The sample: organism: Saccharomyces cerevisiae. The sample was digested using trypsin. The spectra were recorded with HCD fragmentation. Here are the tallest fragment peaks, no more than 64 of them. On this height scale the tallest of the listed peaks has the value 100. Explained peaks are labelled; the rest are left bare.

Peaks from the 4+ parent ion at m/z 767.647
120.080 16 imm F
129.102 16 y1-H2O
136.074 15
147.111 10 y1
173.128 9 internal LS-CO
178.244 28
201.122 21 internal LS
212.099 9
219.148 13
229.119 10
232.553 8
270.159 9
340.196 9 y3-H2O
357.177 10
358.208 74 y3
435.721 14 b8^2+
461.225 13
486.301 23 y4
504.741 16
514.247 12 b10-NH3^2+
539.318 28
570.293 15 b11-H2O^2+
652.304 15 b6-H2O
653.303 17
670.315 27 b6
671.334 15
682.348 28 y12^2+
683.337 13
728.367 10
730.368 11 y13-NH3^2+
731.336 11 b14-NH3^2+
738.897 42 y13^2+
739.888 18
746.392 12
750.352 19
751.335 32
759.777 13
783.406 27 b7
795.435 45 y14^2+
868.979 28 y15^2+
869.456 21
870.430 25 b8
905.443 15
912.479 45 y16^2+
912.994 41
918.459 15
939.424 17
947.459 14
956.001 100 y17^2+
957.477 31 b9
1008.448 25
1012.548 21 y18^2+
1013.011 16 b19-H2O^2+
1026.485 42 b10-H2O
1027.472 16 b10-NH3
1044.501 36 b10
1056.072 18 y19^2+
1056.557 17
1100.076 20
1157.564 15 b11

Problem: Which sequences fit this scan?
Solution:
- KNNPDTLSSSLSSFILSNHEEPAIKPNK | high, 99%